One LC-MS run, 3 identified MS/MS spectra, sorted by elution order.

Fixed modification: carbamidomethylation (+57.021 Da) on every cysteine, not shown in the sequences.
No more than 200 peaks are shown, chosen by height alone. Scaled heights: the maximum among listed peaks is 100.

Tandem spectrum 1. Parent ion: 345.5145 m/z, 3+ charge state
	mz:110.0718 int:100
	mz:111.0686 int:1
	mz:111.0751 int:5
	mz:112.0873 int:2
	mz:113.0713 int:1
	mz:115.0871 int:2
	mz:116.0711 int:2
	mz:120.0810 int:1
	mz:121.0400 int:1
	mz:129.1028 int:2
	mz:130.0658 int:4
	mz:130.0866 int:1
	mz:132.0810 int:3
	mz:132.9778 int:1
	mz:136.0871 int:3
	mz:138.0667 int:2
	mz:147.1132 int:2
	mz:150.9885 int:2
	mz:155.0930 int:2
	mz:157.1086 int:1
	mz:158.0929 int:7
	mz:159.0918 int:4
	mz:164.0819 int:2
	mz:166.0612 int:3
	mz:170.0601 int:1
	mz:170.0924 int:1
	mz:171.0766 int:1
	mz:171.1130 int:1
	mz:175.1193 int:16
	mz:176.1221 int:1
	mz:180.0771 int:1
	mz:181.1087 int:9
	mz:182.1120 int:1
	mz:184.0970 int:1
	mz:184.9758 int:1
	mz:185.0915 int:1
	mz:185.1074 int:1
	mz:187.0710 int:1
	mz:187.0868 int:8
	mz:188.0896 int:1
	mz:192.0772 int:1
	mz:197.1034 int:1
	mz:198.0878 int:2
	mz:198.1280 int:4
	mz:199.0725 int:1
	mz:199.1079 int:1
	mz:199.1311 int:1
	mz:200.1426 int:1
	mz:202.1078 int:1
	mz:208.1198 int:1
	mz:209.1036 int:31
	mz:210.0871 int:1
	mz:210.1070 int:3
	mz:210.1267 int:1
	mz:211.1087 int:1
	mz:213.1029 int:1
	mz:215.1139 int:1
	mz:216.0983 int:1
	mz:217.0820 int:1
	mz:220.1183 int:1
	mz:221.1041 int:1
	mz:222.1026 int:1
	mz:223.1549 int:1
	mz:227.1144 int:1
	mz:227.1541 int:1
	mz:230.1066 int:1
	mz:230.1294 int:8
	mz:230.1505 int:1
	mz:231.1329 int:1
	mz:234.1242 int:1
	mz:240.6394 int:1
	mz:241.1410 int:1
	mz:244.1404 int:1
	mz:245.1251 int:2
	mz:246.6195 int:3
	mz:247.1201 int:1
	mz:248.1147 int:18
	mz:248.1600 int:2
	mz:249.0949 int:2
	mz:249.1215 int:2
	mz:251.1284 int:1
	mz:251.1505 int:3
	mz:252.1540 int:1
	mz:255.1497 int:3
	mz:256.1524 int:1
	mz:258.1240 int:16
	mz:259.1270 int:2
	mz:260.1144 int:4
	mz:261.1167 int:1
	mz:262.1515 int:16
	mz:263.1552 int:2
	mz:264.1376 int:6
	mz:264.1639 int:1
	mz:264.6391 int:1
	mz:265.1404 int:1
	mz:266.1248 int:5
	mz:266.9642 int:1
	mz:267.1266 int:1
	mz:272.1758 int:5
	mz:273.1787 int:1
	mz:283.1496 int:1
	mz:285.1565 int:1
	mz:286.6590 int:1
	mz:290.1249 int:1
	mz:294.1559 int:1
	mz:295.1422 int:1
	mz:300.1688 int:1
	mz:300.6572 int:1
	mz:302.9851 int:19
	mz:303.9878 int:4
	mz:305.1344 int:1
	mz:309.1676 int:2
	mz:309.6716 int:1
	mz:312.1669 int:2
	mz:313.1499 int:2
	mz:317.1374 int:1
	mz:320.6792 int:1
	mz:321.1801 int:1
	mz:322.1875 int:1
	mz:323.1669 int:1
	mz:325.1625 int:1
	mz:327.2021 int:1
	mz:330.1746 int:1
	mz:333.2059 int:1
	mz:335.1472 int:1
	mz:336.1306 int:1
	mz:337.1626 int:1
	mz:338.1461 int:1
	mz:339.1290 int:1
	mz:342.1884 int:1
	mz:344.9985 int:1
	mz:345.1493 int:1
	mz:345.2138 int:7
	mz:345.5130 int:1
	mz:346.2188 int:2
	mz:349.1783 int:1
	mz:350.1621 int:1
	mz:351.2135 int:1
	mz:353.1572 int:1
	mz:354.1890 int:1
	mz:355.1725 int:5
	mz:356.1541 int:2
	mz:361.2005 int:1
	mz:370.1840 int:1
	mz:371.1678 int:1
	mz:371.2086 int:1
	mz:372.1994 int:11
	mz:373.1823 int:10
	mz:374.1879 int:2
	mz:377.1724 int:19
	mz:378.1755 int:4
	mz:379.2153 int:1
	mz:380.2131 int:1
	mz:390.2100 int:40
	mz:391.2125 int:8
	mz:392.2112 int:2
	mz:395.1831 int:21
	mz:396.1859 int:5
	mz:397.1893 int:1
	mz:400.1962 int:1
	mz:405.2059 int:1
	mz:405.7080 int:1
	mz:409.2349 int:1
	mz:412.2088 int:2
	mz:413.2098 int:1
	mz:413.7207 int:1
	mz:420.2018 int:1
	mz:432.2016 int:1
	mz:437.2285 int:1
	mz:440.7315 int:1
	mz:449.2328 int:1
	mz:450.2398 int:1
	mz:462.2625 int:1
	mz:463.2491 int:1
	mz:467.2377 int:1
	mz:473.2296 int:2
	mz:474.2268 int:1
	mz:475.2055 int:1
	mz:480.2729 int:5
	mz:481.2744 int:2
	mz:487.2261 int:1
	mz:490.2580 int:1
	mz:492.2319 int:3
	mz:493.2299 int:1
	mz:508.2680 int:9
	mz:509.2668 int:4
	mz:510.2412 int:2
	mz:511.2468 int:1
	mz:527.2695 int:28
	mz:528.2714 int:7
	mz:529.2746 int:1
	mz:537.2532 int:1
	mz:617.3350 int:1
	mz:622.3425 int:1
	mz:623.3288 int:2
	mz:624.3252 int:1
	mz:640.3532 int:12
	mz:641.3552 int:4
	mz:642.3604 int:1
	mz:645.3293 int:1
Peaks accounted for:
ion	m/z
y1	175.1193
y2	262.1515
y3	390.2100
y4	527.2695
y4^2	264.1376
y5	640.3532
y5^2	320.6792
y6^2	413.7207
b2	209.1036
b3	395.1831
b4	508.2680
b5	645.3293
b5^2	323.1669
y1-H2O	157.1086
y1-NH3	158.0929
y2-H2O	244.1404
y2-NH3	245.1251
y3-H2O	372.1994
y3-NH3	373.1823
y4-NH3	510.2412
y5-H2O	622.3425
y5-NH3	623.3288
y5-NH3^2	312.1669
y6-NH3^2	405.2059
b3-H2O	377.1724
b4-H2O	490.2580
a2	181.1087
a4	480.2729
a5	617.3350
prec^3	345.5130
internal QS-H2O	198.0878
internal QS	216.0983
internal IH-CO	223.1549
internal AW-CO	230.1294
internal IH	251.1505
internal AW	258.1240
internal HQ	266.1248
internal WI-CO	272.1758
internal WI	300.1688
internal HQS-H2O	335.1472
internal HQS	353.1572
internal AWI	371.2086
internal WIH	437.2285
imm(H)	110.0718
imm(R-NH3)	112.0873
imm(W)	159.0918
imm(H)+i	111.0751
y1+i	176.1221
a2+i	182.1120
b2+i	210.1070
b2+2i	211.1087
internal AW-CO+i	231.1329
internal IH+i	252.1540
internal AW+i	259.1270
y2+i	263.1552
y4^2+i	264.6391
y4^2+2i	265.1404
internal HQ+i	267.1266
internal WI-CO+i	273.1787
y5^2+i	321.1801
y3-NH3+i	374.1879
b3-H2O+i	378.1755
y3+i	391.2125
b3+i	396.1859
b3+2i	397.1893
y6-NH3^2+i	405.7080
a4+i	481.2744
b4+i	509.2668
y4-NH3+i	511.2468
y4+i	528.2714
y4+2i	529.2746
y5+i	641.3552
y5+2i	642.3604
Best candidate: HAWIHQSR
How sure: very high
Modified residues: none
Order not shown by the fragments: H1-A2

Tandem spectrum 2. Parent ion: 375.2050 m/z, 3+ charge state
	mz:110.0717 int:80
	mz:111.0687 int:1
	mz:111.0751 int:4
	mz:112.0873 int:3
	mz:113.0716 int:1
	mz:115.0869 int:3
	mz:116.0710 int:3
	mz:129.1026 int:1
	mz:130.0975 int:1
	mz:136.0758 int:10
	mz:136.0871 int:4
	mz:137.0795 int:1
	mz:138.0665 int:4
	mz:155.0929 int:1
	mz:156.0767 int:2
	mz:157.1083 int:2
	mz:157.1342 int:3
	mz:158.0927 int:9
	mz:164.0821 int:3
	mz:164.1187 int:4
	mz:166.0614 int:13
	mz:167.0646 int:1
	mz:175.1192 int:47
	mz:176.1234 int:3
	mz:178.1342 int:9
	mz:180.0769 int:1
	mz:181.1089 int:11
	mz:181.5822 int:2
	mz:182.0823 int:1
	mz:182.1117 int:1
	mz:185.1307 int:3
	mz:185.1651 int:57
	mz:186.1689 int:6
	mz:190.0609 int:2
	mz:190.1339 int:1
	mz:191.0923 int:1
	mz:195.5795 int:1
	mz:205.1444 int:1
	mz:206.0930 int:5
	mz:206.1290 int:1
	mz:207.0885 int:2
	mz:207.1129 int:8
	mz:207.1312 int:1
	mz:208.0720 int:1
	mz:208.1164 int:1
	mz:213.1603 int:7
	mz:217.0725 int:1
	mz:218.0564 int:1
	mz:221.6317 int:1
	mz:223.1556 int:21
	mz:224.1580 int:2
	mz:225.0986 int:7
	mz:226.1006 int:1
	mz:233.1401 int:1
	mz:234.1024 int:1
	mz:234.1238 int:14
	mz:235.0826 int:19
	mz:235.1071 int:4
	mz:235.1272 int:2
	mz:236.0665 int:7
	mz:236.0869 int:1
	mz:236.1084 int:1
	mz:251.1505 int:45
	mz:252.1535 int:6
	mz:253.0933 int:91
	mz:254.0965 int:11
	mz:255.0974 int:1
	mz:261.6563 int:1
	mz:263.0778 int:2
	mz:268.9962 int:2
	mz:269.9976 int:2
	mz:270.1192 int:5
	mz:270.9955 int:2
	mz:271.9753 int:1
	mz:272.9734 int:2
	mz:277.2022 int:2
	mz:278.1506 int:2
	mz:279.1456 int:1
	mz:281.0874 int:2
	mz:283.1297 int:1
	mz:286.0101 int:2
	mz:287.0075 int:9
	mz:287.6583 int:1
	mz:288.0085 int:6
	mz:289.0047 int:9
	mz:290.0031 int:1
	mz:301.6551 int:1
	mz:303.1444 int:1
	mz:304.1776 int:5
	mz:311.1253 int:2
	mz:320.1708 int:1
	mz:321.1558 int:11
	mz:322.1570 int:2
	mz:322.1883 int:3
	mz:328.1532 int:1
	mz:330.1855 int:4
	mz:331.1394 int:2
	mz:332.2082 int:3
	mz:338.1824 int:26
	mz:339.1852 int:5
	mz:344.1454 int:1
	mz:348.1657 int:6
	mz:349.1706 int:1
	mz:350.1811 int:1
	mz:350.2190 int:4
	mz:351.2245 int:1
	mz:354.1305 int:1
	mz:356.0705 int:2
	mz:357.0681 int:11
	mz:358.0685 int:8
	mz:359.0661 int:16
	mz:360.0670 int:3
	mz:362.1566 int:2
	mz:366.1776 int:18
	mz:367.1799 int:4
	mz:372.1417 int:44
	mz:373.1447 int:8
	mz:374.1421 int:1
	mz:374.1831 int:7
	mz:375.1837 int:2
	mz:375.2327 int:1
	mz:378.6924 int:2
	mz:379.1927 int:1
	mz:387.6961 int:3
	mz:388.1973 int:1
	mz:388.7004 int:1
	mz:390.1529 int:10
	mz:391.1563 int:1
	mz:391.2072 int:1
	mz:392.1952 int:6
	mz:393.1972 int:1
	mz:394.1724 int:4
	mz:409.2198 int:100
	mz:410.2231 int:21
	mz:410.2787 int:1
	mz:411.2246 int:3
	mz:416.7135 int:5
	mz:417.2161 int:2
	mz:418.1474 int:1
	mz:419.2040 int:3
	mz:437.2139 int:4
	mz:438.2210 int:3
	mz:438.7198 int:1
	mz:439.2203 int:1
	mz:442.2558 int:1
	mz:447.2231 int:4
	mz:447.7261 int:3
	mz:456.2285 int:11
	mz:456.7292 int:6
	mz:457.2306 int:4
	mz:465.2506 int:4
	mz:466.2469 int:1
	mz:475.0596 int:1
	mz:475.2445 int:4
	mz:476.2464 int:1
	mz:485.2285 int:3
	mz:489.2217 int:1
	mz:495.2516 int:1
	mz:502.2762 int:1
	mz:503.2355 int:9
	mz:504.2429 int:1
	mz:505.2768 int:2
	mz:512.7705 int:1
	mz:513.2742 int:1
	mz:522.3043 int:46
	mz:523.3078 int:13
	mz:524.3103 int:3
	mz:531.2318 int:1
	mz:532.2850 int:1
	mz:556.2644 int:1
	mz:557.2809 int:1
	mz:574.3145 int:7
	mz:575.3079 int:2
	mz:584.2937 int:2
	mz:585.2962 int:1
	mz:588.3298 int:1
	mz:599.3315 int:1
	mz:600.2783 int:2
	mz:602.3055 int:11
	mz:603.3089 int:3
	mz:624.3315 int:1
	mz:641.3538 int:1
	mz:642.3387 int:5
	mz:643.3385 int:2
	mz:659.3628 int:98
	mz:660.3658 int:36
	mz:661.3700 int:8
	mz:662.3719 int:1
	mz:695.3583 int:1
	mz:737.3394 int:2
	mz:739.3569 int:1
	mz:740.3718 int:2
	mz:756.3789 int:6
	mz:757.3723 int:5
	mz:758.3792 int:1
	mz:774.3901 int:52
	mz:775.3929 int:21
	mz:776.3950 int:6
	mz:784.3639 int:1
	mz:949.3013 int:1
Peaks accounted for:
ion	m/z
y1	175.1192
y2	338.1824
y3	409.2198
y4	522.3043
y4^2	261.6563
y5	659.3628
y5^2	330.1855
y6	774.3901
y6^2	387.6961
y7^2	456.2285
y8^2	512.7705
b2	213.1603
b3	350.2190
b4	465.2506
b5	602.3055
b5^2	301.6551
b8^2	475.2445
y1-H2O	157.1083
y1-NH3	158.0927
y2-H2O	320.1708
y2-NH3	321.1558
y3-H2O	391.2072
y3-NH3	392.1952
y4-NH3	505.2768
y5-NH3	642.3387
y6-H2O	756.3789
y6-H2O^2	378.6924
y7-H2O^2	447.2231
b3-H2O	332.2082
b5-H2O	584.2937
b8-H2O^2	466.2469
a2	185.1651
a5	574.3145
internal IA-CO	157.1342
internal IA	185.1307
internal AY-CO	207.1129
internal LH-CO	223.1556
internal HD-CO	225.0986
internal AY	235.1071
internal LH	251.1505
internal HD	253.0933
internal HIA	322.1883
internal LHD	366.1776
internal HDH	390.1529
internal DHIA	437.2139
internal LHDH	503.2355
imm(H)	110.0717
imm(R-NH3)	112.0873
imm(Y)	136.0758
imm(H)+i	111.0751
imm(Y)+i	137.0795
y1+i	176.1234
a2+i	186.1689
internal AY-CO+i	208.1164
internal LH-CO+i	224.1580
internal HD-CO+i	226.1006
internal LH+i	252.1535
internal HD+i	254.0965
internal HD+2i	255.0974
y2-NH3+i	322.1570
y2+i	339.1852
b3+i	351.2245
internal LHD+i	367.1799
y6-H2O^2+i	379.1927
y6^2+i	388.1973
y6^2+2i	388.7004
internal HDH+i	391.1563
y3-NH3+i	393.1972
y3+i	410.2231
y3+2i	411.2246
y7-H2O^2+i	447.7261
y7^2+i	456.7292
y7^2+2i	457.2306
internal LHDH+i	504.2429
y8^2+i	513.2742
y4+i	523.3078
y4+2i	524.3103
b5-H2O+i	585.2962
b5+i	603.3089
y5-NH3+i	643.3385
y5+i	660.3658
y5+2i	661.3700
y5+3i	662.3719
y6+i	775.3929
y6+2i	776.3950
Best candidate: VLHDHIAYR
How sure: very high
Modified residues: none
Order not shown by the fragments: none

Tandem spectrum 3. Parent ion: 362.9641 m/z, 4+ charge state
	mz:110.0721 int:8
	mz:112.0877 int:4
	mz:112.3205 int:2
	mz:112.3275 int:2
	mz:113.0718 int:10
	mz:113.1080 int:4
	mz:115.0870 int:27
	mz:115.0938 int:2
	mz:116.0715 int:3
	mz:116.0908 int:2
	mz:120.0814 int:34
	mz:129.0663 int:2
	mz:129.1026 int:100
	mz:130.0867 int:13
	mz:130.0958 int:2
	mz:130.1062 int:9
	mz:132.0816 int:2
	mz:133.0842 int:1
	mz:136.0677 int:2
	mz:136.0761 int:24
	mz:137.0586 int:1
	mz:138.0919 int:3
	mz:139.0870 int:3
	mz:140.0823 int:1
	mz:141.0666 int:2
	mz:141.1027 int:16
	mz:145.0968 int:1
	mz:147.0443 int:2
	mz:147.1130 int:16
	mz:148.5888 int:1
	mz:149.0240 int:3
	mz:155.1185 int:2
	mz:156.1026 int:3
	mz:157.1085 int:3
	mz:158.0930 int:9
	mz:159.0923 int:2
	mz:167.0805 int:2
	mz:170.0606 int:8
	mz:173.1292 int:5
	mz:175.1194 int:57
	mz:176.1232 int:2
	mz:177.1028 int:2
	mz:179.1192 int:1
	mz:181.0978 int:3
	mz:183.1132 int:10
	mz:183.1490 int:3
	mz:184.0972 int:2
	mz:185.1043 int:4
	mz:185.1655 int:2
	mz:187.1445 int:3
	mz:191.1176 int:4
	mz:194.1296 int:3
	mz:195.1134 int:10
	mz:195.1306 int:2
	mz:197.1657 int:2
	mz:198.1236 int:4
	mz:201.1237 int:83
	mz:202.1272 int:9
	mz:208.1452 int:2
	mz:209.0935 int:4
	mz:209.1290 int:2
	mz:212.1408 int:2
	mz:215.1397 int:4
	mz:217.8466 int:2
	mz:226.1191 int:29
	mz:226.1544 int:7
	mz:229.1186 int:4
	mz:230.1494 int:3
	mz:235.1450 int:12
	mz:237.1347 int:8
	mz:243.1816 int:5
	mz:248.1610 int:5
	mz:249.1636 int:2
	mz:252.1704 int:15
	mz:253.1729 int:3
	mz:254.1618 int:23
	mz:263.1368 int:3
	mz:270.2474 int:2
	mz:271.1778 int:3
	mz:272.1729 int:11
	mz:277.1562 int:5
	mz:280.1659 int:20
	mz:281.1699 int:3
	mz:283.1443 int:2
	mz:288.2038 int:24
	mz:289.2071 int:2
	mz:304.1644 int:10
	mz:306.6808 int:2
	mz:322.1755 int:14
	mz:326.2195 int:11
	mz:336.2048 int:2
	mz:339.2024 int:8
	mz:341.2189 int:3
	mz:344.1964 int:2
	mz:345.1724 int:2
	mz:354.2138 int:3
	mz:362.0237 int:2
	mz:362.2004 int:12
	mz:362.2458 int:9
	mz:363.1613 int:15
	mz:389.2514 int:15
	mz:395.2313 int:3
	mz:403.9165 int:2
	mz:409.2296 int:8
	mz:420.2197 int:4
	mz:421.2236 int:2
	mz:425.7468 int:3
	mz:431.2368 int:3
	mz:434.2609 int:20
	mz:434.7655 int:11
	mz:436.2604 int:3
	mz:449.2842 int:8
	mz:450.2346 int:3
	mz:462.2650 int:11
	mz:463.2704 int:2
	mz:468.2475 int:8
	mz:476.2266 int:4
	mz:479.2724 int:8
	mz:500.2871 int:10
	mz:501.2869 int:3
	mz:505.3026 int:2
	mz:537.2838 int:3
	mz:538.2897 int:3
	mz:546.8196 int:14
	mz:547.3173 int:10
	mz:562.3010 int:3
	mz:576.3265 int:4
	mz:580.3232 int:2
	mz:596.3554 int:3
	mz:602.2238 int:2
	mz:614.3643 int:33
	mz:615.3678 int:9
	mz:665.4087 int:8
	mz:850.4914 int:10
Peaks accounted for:
ion	m/z
y1	175.1194
y2	288.2038
y3	389.2514
y3^2	195.1306
y5	614.3643
y7^2	434.2609
y9^2	546.8196
b2	229.1186
y1-H2O	157.1085
y1-NH3	158.0930
y2-NH3	271.1778
y4-NH3	500.2871
y5-H2O	596.3554
y7-NH3	850.4914
y7-NH3^2	425.7468
b3-H2O	339.2024
b4-H2O	436.2604
a2	201.1237
internal KPQ	354.2138
internal PQPR	479.2724
internal PQPRP	576.3265
internal PRPQT	580.3232
imm(R-NH3)	112.0877
y1+i	176.1232
a2+i	202.1272
y2+i	289.2071
y7^2+i	434.7655
y4-NH3+i	501.2869
y9^2+i	547.3173
y5+i	615.3678
Best candidate: N[+0.9840]LKPQPRPQTLR
How sure: very high
Modified residues: deamidation on N1
Order not shown by the fragments: N1-L2, P4-Q5, P6-R7, P8-Q9

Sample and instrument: The specimen is from Homo sapiens. Digestion was done with trypsin. Dissociation method: HCD.